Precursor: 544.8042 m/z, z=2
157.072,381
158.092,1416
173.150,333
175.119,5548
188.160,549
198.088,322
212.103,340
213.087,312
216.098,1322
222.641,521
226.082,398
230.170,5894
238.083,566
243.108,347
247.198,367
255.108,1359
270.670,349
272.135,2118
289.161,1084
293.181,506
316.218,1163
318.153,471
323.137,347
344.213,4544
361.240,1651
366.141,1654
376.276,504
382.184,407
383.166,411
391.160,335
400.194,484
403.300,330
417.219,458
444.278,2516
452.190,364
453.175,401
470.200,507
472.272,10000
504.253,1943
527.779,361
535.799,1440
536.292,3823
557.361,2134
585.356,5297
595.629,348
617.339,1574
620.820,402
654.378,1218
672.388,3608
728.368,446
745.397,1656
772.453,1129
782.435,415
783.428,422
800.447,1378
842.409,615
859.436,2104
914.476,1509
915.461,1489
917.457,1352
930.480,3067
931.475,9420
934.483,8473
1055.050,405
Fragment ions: 175.119: y1+, 289.161: y2+, 417.219: y3+, 504.253: y4+, 617.339: y5+, 745.397: y6+, 344.213: b1+, 472.272: b2+, 585.356: b3+, 672.388: b4+, 800.447: b5+, 158.092: y1-NH3+, 272.135: y2-NH3+, 400.194: y3-NH3+, 728.368: y6-NH3+, 654.378: b4-H2O+, 782.435: b5-H2O+, 316.218: a1+, 444.278: a2+, 557.361: a3+, 772.453: a5+, 535.799: precursor-H2O++, 536.292: precursor-NH3++, 198.088: internal-SQ-H2O, 216.098: internal-SQ, 243.108: internal-QN, 230.170: cleaved tag
Sequences that fit:
  (tmt)-NQLSQNR (99%)
Calculated monoisotopic mass: 1087.5937 Da
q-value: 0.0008
From protein: Metastasis-associated protein MTA2 (MTA2, O94776)
Residues: 545-551
Organism: Homo sapiens
Precursor neutral mass: 1087.594 Da
Order not fixed by the main ion series: none

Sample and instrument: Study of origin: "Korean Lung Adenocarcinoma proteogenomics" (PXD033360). Organism: Homo sapiens. Recorded for this sample: material: lung tissue; clinical group: never-smoker lung adenocarcinoma without EGFR or ALK alteration; extract: tryptic peptides, high-pH reversed-phase fraction, global proteome; fraction: 5. Cleavage enzyme: trypsin. Data were collected with HCD fragmentation on Q Exactive.